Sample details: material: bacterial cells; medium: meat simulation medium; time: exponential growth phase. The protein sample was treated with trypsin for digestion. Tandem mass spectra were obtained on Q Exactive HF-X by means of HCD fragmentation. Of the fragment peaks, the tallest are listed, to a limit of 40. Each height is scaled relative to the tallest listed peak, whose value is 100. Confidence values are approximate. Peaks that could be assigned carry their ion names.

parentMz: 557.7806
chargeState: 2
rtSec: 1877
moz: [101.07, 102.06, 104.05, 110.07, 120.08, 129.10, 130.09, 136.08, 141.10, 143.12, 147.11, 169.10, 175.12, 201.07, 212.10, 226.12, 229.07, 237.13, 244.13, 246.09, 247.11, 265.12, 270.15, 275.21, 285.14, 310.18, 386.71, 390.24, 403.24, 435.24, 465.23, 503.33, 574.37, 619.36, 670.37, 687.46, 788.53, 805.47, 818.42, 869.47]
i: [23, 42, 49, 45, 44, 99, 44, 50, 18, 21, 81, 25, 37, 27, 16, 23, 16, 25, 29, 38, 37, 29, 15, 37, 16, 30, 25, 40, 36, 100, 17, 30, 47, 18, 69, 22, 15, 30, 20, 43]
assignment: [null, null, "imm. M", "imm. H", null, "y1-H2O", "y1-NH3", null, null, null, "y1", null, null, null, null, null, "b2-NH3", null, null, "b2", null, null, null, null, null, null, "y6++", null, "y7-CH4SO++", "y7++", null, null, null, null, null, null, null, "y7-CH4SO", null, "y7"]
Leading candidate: MNPHM[+15.9949]DLIK, 90%
PTMs: oxidation on M5
Formula: C47H79N13O14S2
Monoisotopic mass: 1113.5311 Da
Mass error: +13.9 ppm
Matched intensity: 42%
Cleavages seen: 3 of 8
Source protein: DUF2200 domain-containing protein (CKN69_05470, A0A7Z8D0S4)
Location: 67-75
Species: Carnobacterium divergens
Order taken from the database: M1-N2, H4-I8